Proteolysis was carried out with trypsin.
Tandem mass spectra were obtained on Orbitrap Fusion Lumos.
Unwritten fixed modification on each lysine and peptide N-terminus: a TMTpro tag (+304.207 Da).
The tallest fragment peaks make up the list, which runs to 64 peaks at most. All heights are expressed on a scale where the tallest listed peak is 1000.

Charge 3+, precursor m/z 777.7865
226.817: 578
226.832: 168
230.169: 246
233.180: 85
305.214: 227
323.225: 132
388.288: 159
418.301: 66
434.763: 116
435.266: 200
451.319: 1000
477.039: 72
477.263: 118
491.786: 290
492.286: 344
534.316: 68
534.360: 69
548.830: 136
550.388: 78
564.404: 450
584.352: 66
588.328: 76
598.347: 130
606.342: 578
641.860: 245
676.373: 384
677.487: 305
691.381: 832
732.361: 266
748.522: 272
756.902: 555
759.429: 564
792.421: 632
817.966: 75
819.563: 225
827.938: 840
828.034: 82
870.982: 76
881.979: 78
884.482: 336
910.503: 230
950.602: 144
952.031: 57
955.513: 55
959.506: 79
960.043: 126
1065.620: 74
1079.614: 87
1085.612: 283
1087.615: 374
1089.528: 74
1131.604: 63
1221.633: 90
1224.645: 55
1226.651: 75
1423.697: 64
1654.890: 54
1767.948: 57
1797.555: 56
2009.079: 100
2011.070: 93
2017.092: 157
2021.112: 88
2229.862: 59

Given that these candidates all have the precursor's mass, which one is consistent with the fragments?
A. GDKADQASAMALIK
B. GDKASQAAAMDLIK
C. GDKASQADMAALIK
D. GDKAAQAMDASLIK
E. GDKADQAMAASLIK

C, sequence GDKASQADMAALIK. Matches among the b and y ions: 13 for A, 12 for B, 17 for C, 11 for D and 9 for E.

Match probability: 99%
Peak assignments:
tag ion: 305.214
y1: 451.319
b2: 477.263
b5^2: 534.316
y2: 564.404
b6^2: 598.347
y10^2: 676.373
y3: 677.487
b8^2: 691.381
y4: 748.522
b9^2: 756.902
b10^2: 792.421
y5: 819.563
b11^2: 827.938
b12^2: 884.482
y6: 950.602
y7: 1065.620
b12: 1767.948